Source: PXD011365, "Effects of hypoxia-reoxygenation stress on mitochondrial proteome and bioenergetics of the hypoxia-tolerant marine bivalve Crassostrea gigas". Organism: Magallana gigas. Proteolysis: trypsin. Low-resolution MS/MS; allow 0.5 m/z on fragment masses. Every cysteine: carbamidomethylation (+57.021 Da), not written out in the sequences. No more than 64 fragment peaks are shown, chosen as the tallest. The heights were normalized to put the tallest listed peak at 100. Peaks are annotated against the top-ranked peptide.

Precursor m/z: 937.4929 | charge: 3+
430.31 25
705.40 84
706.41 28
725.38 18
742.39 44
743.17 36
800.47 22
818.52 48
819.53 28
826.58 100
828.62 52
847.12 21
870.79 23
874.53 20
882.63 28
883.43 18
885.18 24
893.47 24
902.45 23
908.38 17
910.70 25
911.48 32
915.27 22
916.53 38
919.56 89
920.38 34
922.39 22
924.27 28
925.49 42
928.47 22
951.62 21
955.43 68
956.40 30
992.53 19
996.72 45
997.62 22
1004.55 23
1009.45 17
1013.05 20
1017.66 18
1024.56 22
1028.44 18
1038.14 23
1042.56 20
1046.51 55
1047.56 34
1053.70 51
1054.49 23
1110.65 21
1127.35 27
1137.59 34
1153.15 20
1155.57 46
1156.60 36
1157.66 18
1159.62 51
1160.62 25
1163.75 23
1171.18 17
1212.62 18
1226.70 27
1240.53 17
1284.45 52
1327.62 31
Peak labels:
ion	m/z
y3+	430.31
y5+	705.40
y6+	818.52
y8+	1046.51
y9+	1159.62
y12++	742.39
y14++	828.62
y15++	885.18
y16++	928.47
y21++	1171.18
b10+	955.43
b11+	1042.56
b12+	1155.57
b13+	1212.62
b14+	1327.62
b17++	826.58
b21++	1053.70
b22++	1127.35
b24++	1284.45
b11-H2O+	1024.56
b12-H2O+	1137.59
y5+ isotope	706.41
y6+ isotope	819.53
b10+ isotope	956.40
y8+ isotope	1047.56
b12+ isotope	1156.60
y9+ isotope	1160.62
Best match: LGDSPVSDAISIGDPNIIDIIFQWPK 90%
Molecular formula: C129H200N30O40; Calculated mass: 2809.4538 Da; Share of listed intensity explained: 53%; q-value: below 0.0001; Order not fixed by the main ion series: L1-P5, V6-I10, P15-I17, D19-I20, P25-K26